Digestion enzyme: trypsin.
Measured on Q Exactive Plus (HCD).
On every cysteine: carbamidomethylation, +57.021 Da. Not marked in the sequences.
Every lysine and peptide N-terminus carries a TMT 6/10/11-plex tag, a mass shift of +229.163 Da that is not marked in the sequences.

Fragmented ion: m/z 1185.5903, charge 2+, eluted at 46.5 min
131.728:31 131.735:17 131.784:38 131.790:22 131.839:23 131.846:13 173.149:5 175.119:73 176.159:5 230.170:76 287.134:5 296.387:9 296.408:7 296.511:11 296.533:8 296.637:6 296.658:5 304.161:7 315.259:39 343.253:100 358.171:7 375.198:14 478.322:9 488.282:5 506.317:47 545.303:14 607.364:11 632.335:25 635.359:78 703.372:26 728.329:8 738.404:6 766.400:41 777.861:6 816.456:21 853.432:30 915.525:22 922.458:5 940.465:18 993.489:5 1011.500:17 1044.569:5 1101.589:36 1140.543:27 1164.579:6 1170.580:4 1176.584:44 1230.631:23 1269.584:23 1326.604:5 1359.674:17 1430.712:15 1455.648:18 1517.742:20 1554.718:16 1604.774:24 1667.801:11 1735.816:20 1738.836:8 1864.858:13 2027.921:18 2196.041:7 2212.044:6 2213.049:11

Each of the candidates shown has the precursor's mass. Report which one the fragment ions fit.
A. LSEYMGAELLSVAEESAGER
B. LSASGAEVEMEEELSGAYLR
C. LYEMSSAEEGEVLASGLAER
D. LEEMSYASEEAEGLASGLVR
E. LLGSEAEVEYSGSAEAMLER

C
The b and y ions that match come to 7 for A, 4 for B, 34 for C, 8 for D and 5 for E.

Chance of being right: 0.99
Annotated peaks: b1 343.253; b3 635.359; tag ion 230.170; y1 175.119; b2 506.317; p-H2O²⁺ 1176.584; b4 766.400; a1 315.259; y11 1101.589; b5 853.432; b8 1140.543; y7 703.372; y6 632.335; y16 1604.774; y12 1230.631; b9 1269.584; y9 915.525; y8 816.456; y17 1735.816; y15 1517.742; y19 2027.921; b6 940.465; b11 1455.648; b7 1011.500; y13 1359.674; b12 1554.718; y14 1430.712; y5 545.303; y3 375.198; y18 1864.858; a3 607.364; b13 1667.801; a2 478.322; b14 1738.836; y3-NH3 358.171; y2 304.161; b19 2196.041; a4 738.404; b7-H2O 993.489; y4 488.282; b10 1326.604; b6-H2O 922.458; y10 1044.569; y2-NH3 287.134